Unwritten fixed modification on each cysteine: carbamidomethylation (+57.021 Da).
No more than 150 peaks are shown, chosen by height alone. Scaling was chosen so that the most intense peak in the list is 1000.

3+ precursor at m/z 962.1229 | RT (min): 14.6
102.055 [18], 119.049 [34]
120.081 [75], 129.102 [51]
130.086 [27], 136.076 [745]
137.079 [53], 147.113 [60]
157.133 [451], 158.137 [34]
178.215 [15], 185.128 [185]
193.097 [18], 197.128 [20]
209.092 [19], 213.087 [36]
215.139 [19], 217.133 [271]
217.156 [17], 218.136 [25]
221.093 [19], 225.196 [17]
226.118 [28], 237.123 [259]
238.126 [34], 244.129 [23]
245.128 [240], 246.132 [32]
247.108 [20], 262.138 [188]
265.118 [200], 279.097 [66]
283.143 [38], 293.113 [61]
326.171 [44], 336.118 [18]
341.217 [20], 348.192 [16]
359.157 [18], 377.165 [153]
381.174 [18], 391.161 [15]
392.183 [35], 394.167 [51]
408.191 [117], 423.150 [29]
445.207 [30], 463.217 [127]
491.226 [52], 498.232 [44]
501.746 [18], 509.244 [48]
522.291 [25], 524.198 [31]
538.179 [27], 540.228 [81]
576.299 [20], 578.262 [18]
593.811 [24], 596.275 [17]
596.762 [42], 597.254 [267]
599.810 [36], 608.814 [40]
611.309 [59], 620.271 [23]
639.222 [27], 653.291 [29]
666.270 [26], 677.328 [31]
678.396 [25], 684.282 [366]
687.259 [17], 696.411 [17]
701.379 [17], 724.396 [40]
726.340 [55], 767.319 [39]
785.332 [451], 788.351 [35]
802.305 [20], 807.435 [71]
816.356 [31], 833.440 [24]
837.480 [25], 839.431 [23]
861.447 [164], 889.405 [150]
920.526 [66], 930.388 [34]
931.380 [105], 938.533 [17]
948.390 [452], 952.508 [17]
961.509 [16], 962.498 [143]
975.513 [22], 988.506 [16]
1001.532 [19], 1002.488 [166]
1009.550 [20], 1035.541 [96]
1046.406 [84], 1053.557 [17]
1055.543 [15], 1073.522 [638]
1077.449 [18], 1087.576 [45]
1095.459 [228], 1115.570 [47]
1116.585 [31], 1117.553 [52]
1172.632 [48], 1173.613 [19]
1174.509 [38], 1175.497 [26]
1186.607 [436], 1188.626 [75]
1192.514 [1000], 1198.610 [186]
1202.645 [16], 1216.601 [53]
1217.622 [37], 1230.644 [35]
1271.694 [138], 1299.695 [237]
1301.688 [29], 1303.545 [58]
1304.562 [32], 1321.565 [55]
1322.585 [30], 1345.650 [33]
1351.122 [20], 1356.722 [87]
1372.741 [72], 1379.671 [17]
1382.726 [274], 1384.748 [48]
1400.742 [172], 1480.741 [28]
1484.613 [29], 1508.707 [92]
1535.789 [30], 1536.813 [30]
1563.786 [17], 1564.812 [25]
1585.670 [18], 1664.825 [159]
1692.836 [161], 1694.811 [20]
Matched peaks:
  102.055 imm. E
  120.081 imm. F
  129.102 y1-18
  130.086 y1-17
  136.076 imm. Y
  137.079 imm. Y M+1
  147.113 y1
  157.133 a2
  158.137 a2 M+1
  185.128 b2
  193.097 internal GY-28
  197.128 internal IT-18
  213.087 internal PD
  215.139 internal IT
  217.133 internal PF-28
  218.136 internal PF-28 M+1
  221.093 internal GY
  237.123 internal TY-28
  238.126 internal TY-28 M+1
  244.129 y2-18
  245.128 internal PF
  246.132 internal PF M+1
  247.108 internal TY-18
  262.138 y2
  265.118 internal TY
  279.097 internal YD
  293.113 internal YE
  326.171 internal PDL
  336.118 internal GYD
  348.192 b3
  359.157 y3-18
  377.165 y3
  392.183 internal IYD
  408.191 internal PFY
  423.150 internal SGYD
  445.207 b4-18
  463.217 b4
  498.232 internal ERPD
  540.228 y4
  576.299 b5
  593.811 b10^2
  596.762 y10^2
  597.254 y5
  653.291 internal PFYTSG
  666.270 y6-18
  684.282 y6
  767.319 y7-18
  785.332 y7
  861.447 b7
  930.388 y8-18
  931.380 y8-17
  948.390 y8
  1073.522 b9
  1077.449 y9-18
  1095.459 y9
  1174.509 y10-18
  1175.497 y10-17
  1186.607 b10
  1192.514 y10
  1271.694 a11
  1299.695 b11
  1303.545 y11-18
  1321.565 y11
  1372.741 a12
  1382.726 b12-18
  1400.742 b12
  1484.613 y12
  1563.786 b13
  1585.670 y13
  1692.836 b14
Putative peptide: AIYDIERPDLITYEPFYTSGYDDK
Conf.: 0.99
Other possibilities: none in contention
Modified residues: none; Mass error: -0.8 ppm; Bonds covered: 20 of 23; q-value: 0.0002; Order not fixed by the main ion series: A1-I2, E6-R7, P8-D9

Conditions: Cleaved with trypsin. Run on Orbitrap Fusion Lumos.